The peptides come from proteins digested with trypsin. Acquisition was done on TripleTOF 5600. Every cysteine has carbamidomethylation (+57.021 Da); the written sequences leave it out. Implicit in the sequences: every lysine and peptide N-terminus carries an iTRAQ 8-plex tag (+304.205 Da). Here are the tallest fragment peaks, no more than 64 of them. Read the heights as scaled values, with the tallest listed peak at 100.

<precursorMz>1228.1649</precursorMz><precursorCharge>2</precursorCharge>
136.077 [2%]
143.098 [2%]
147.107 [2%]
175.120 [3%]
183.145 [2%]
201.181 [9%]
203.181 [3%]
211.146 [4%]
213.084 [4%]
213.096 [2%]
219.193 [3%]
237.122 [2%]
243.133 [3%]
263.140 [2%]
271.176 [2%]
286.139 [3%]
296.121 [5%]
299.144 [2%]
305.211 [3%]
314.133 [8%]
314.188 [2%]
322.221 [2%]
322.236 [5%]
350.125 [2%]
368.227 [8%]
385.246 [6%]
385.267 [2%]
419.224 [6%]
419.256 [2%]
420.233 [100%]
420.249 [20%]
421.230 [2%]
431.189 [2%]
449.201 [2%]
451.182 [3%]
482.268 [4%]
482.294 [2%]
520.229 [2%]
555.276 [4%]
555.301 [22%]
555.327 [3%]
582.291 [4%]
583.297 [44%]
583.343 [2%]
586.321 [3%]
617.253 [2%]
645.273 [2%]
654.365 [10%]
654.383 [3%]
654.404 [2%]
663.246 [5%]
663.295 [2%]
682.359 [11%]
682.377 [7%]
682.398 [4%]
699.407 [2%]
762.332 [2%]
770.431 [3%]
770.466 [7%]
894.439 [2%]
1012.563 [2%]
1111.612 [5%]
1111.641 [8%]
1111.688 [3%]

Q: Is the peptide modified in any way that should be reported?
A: None.

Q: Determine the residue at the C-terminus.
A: Arginine, symbol R.

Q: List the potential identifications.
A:
1. DYVPDTYADVIEALSNPIR 99%

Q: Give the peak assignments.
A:
136.08	imm(Y)
175.12	y1
213.08	internal PD
243.13	internal IE
271.18	y2-NH3
296.12	internal PDT-H2O
305.21	whole tag
314.13	internal PDT
368.23	y3-NH3
385.25	y3
420.23	b1
449.20	internal YADV
482.27	y4-NH3
555.30	a2
583.30	b2
586.32	y5
654.38	a3
682.38	b3
682.40	y6-NH3
699.41	y6
770.47	y7
894.44	b5
1012.56	y9
1111.64	y10

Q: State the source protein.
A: 1-phosphatidylinositol 4,5-bisphosphate phosphodiesterase beta-1 (Plcb1, P10687), residues 797 to 815.